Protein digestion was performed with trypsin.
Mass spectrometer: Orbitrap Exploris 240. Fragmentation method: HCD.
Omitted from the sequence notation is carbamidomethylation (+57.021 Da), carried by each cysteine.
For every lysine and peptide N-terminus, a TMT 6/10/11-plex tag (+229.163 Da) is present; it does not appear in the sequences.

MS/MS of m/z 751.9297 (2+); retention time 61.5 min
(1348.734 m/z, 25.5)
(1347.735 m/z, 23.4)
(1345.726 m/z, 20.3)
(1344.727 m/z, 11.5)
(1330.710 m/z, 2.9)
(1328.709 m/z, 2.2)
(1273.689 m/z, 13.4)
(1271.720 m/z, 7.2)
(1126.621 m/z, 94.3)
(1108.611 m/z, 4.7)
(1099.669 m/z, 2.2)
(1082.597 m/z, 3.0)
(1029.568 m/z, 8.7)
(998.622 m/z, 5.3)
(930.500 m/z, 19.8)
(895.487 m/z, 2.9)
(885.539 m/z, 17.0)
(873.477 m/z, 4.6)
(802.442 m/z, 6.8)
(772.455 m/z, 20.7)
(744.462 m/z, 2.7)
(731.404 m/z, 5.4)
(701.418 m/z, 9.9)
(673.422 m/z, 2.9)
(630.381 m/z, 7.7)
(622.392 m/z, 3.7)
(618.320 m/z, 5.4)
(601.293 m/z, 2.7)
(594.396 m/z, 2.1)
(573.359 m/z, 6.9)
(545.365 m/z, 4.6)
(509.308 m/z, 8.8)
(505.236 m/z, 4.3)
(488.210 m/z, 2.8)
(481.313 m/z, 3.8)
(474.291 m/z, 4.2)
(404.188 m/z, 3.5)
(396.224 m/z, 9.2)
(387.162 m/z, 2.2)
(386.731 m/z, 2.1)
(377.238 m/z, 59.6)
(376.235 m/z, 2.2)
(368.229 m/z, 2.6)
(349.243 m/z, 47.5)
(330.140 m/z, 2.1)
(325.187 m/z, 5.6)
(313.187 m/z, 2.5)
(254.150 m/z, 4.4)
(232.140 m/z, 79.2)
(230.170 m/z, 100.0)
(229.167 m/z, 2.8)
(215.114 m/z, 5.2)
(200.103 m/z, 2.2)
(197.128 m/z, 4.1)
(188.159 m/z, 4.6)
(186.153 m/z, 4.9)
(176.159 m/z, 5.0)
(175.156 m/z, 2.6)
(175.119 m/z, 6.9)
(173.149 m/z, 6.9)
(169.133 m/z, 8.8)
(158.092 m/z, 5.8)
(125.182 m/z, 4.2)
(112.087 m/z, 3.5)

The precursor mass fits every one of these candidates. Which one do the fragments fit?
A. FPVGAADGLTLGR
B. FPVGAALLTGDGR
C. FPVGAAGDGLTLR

B, i.e. FPVGAALLTGDGR. Matched b and y ion counts: 15 for A, 21 for B and 13 for C.

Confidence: 99%
Identified fragments: immonium R-NH3 = 112.087, y1-NH3 = 158.092, int PV-CO = 169.133, y1 = 175.119, int PV = 197.128, int GAA = 200.103, y2-NH3 = 215.114, whole tag = 230.170, y2 = 232.140, int PVG = 254.150, int GAAL = 313.187, int PVGA = 325.187, y3-NH3 = 330.140, a1 = 349.243, b1 = 377.238, y4-NH3 = 387.162, int PVGAA = 396.224, y4 = 404.188, b2 = 474.291, y5-NH3 = 488.210, y5 = 505.236, int PVGAAL = 509.308, a3 = 545.365, b3 = 573.359, y6-NH3 = 601.293, y6 = 618.320, b4 = 630.381, a5 = 673.422, b5 = 701.418, y7 = 731.404, a6 = 744.462, b6 = 772.455, y8 = 802.442, y9 = 873.477, b7 = 885.539, y10 = 930.500, b8 = 998.622, y11 = 1029.568, b9 = 1099.669, y12-H2O = 1108.611, y12 = 1126.621, b11 = 1271.720